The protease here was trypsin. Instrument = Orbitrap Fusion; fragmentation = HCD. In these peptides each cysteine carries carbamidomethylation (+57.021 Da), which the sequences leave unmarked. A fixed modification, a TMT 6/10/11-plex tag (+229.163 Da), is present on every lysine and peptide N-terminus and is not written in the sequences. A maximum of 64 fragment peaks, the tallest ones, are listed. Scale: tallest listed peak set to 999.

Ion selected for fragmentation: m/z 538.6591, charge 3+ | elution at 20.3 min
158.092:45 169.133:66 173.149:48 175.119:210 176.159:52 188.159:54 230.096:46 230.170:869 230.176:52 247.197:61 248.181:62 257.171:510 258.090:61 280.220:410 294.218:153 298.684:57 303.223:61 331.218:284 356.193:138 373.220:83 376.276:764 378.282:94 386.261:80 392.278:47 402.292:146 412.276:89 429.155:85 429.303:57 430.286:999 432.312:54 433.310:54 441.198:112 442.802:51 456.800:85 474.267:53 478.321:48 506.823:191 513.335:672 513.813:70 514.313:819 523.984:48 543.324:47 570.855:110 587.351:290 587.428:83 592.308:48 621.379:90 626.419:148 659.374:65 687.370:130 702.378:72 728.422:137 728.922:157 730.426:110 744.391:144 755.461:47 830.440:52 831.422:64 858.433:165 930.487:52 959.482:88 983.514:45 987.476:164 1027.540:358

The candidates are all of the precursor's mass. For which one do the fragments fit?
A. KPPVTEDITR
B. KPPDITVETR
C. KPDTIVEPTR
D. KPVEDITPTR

D

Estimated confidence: secure
Assigned peaks: [(230.170, "whole tag"), (514.313, "b5(2+)"), (1027.540, "y9"), (587.351, "y5"), (175.119, "y1"), (294.218, "b1(2+)"), (356.193, "y3-NH3"), (441.198, "internal PVED"), (570.855, "b6(2+)"), (621.379, "b7(2+)"), (456.800, "b4(2+)"), (373.220, "y3"), (587.428, "b1"), (702.378, "y6"), (831.422, "y7"), (474.267, "y4"), (930.487, "y8"), (392.278, "b3(2+)"), (158.092, "y1-NH3")]
Probable co-eluting peptide: TVPCGNELHK (3+), giving y1 376.276, b2 430.286, y2 513.335, y3 626.419, b4 687.370, b5 744.391, y4 755.461, b6 858.433, b7 987.476